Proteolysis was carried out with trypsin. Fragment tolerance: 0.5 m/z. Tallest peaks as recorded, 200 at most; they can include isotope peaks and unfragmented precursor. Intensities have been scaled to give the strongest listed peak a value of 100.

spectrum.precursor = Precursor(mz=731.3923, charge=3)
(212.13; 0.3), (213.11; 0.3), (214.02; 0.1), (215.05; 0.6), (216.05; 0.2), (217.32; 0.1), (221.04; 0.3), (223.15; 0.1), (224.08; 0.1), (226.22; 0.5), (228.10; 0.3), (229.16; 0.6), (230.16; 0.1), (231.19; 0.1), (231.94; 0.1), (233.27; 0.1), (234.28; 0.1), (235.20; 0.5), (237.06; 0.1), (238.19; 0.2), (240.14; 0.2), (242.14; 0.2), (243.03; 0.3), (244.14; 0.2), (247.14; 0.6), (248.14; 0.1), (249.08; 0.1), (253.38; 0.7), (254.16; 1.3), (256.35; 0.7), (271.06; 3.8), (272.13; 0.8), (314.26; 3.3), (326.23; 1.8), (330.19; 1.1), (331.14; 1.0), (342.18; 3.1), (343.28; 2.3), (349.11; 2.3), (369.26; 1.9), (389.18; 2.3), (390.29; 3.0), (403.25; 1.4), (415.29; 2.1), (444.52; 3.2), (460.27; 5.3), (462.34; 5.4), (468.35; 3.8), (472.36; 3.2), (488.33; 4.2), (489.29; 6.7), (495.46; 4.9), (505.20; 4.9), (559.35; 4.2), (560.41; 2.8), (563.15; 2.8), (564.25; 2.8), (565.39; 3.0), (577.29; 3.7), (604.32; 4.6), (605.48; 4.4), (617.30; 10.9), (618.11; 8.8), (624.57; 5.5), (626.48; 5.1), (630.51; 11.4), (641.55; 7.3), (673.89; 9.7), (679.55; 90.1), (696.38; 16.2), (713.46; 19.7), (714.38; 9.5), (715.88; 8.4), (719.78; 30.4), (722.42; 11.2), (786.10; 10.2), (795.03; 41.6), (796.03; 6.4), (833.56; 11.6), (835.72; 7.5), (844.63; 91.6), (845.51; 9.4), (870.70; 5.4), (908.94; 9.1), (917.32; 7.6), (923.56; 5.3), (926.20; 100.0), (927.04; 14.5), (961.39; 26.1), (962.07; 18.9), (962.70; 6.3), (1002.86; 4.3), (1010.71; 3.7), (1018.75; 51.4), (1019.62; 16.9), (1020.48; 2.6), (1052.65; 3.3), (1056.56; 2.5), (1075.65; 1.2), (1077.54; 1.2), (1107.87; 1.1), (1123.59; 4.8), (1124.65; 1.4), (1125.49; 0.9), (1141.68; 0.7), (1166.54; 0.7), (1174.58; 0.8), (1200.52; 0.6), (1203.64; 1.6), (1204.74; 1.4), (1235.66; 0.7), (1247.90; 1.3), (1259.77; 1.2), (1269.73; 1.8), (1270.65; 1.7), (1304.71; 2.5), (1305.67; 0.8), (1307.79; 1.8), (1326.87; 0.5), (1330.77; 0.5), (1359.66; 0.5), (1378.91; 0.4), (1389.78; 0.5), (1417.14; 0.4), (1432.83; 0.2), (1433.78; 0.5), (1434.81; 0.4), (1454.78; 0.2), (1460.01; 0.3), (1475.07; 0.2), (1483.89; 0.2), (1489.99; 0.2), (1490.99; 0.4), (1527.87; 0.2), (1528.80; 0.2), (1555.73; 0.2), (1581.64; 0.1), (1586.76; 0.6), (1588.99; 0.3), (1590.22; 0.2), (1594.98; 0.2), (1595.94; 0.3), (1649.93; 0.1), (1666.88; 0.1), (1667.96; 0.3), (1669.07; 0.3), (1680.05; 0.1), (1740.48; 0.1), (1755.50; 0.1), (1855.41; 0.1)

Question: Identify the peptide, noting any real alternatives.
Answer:
#1 GVNAYVETVK(+8)AEGFNHVIAR(+10): 99%

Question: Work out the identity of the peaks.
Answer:
ion	m/z
b3	271.06
a4	314.26
b4	342.18
y8++	462.34
y4	468.35
b5-NH3	488.33
b5	505.20
b6	604.32
b12-H2O++	626.48
y11++	630.51
y17+++	641.55
y18+++ or y12++	679.55
y6	719.78
y14-H2O++ or b15-NH3++	786.10
y14++	795.03
y15++	844.63
y8	923.56
y16++	926.20
y17++	961.39
y18++	1018.75
y9	1052.65
y10	1123.59
y10 M+1	1124.65